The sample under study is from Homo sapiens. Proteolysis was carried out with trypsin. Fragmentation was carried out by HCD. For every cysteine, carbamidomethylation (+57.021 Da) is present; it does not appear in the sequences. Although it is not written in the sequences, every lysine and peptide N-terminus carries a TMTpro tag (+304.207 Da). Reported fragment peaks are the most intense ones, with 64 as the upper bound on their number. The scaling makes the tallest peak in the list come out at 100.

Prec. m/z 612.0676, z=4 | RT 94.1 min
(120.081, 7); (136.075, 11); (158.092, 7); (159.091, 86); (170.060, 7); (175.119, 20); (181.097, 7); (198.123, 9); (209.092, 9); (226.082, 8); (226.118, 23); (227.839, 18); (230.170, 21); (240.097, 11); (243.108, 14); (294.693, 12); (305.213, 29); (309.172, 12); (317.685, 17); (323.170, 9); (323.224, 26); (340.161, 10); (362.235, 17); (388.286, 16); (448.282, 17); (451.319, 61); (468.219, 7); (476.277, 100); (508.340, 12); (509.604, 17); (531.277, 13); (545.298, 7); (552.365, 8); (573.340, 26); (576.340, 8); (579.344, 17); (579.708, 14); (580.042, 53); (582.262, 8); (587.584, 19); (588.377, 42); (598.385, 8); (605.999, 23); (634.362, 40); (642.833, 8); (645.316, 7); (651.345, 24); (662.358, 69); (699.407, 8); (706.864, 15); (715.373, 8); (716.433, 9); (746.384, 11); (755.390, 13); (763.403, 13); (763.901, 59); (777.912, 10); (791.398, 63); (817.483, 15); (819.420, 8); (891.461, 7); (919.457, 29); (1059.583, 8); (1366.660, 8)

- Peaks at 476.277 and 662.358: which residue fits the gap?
  The gap equals 186.081 and corresponds to tryptophan (W), which has a residue mass of 186.079.

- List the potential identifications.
  GNWEQPQNQNQTQHK (0.99)

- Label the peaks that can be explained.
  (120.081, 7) unknown; (136.075, 11) unknown; (158.092, 7) unknown; (159.091, 86) Imm-W; (170.060, 7) unknown; (175.119, 20) unknown; (181.097, 7) unknown; (198.123, 9) internal-QP-CO; (209.092, 9) unknown; (226.082, 8) unknown; (226.118, 23) internal-QP; (227.839, 18) unknown; (230.170, 21) unknown; (240.097, 11) unknown; (243.108, 14) internal-QN; (294.693, 12) y2++; (305.213, 29) tag ion; (309.172, 12) unknown; (317.685, 17) unknown; (323.170, 9) unknown; (323.224, 26) unknown; (340.161, 10) internal-PQN; (362.235, 17) b1; (388.286, 16) unknown; (448.282, 17) a2; (451.319, 61) y1; (468.219, 7) internal-QPQN; (476.277, 100) b2; (508.340, 12) unknown; (509.604, 17) y10+++; (531.277, 13) unknown; (545.298, 7) unknown; (552.365, 8) unknown; (573.340, 26) unknown; (576.340, 8) unknown; (579.344, 17) unknown; (579.708, 14) unknown; (580.042, 53) unknown; (582.262, 8) internal-PQNQN; (587.584, 19) unknown; (588.377, 42) y2; (598.385, 8) unknown; (605.999, 23) unknown; (634.362, 40) a3; (642.833, 8) y8-NH3++; (645.316, 7) unknown; (651.345, 24) y8++; (662.358, 69) b3; (699.407, 8) y3-NH3; (706.864, 15) y9-NH3++; (715.373, 8) y9++; (716.433, 9) y3; (746.384, 11) unknown; (755.390, 13) y10-NH3++; (763.403, 13) a4; (763.901, 59) y10++; (777.912, 10) unknown; (791.398, 63) b4; (817.483, 15) y4; (819.420, 8) y11-NH3++; (891.461, 7) a5; (919.457, 29) b5; (1059.583, 8) y6; (1366.660, 8) unknown

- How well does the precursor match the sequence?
  From the calculated m/z, 612.0683, an error of -1.2 ppm follows.

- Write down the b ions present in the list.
  b1, b2, b3, b4 and b5.

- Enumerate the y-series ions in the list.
  y1, y2, y3, y4, y6, y8, y9 and y10.

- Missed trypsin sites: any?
  Zero.